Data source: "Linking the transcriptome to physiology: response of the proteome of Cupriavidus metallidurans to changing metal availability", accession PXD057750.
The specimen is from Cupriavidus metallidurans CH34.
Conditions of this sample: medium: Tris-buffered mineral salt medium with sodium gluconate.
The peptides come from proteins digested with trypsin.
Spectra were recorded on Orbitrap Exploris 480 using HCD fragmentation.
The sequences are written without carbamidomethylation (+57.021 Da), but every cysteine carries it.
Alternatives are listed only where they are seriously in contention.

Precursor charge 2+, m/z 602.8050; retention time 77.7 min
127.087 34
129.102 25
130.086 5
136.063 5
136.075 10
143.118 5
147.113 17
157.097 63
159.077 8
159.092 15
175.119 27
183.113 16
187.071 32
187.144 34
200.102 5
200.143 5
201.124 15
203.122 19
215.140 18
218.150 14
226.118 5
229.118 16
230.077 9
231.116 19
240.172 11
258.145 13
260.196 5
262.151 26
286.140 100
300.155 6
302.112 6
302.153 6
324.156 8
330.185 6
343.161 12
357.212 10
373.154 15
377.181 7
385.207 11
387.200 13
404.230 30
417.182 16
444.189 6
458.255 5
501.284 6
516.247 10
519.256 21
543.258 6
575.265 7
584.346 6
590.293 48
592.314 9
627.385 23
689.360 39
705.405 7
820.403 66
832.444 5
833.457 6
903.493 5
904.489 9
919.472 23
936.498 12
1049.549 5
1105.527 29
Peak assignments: 147.11 y1 +K, 218.15 y2 +A, 404.23 y3 +W, 519.26 y4 +D, 590.29 y5 +A, 689.36 y6 +V, 820.40 y7 +M, 919.47 y8 +V, 1105.53 y10 +GE, 157.10 b2 +VG, 286.14 b3 +E, 385.21 b4 +V, 516.25 b5 +M, 130.09 y1-NH3, 201.12 y2-NH3, 387.20 y3-NH3, 129.10 a2, 258.15 a3, 357.21 a4, 159.08 internal GE-CO, 187.07 internal GE, 203.12 internal VM-CO, 229.12 internal EV, 231.12 internal VM, 302.11 internal DW, 302.15 internal MVA, 330.19 internal VMV, 417.18 internal GEVM, 444.19 internal ADWA, 159.09 imm. W
Proposed sequence: VGEVMVADWAK, 99%
Modifications: none; Monoisotopic mass: 1203.5958 Da; Mass error: -0.3 ppm; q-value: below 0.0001; From protein: TRAP-type transporter, periplasmic component / DctP analogue (Rmet_1874, Q1LM73); Location: 302-312; Protein's organism: Cupriavidus metallidurans; Stretches of unproven order: none